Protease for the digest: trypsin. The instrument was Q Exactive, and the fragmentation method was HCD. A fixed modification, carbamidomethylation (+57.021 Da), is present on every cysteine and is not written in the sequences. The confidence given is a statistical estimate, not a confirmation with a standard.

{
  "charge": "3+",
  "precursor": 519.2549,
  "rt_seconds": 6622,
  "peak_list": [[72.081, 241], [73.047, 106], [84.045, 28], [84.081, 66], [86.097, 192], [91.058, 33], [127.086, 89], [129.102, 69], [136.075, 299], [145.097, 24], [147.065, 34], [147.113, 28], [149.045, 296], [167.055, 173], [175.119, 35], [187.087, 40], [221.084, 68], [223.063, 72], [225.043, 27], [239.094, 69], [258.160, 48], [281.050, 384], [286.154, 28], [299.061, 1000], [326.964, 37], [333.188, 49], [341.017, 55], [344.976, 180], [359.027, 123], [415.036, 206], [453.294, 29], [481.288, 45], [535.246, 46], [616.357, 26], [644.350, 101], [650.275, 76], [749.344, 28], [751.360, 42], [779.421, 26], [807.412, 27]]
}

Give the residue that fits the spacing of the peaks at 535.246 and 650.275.
gap=115.029; residue=aspartate (D); residue mass=115.027

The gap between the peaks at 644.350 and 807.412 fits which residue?
The two peaks differ by 163.062; this matches tyrosine (Y), residue mass 163.063.

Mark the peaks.
175.119 y1 +R, 333.188 y3 +GT, 535.246 y5 +SD, 650.275 y6 +D, 749.344 y7 +V, 481.288 b5, 644.350 b6 +Y, 807.412 b7 +Y, 453.294 a5, 616.357 a6, 779.421 a7, 72.081 imm V, 86.097 imm L/I, 136.075 imm Y

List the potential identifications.
RGPGLYYVDSDGTR (0.99)